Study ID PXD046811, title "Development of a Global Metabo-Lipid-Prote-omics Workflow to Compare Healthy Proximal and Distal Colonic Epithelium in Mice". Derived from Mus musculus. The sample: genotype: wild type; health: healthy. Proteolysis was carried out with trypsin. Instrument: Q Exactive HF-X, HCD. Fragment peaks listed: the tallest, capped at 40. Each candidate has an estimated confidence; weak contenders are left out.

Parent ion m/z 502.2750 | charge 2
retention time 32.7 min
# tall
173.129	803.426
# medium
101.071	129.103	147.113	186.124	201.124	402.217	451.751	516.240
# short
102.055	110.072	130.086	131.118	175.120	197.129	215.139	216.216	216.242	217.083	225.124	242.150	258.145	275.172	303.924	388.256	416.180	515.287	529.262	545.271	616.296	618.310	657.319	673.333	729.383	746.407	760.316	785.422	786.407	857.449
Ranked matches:
1. TVGKDDIQK - almost certain, 99%
Molecular formula: C42H74N12O16 | Calculated monoisotopic mass: 1002.5346 Da | Intensity explained: 79% | Backbone bonds with an ion: 7 of 8 | Taxon: Mus musculus | Precursor neutral mass: 1002.535 Da | Stretches of unproven order: none
Fragment matches: a2 = 173.129, y7 = 803.426, y1-H2O = 129.103, b2 = 201.124, y7 2+ = 402.217, y1 = 147.113, y8 2+ = 451.751, imm(Q) = 101.071, internal GK = 186.124, y5 = 618.310, y1-NH3 = 130.086, y3 = 388.256, b3 = 258.145, y7-NH3 = 786.407, b6 = 616.296, y2 = 275.172, internal IQ = 242.150, b7 = 729.383, y7-H2O = 785.422, internal GKDD = 416.180, y6 = 746.407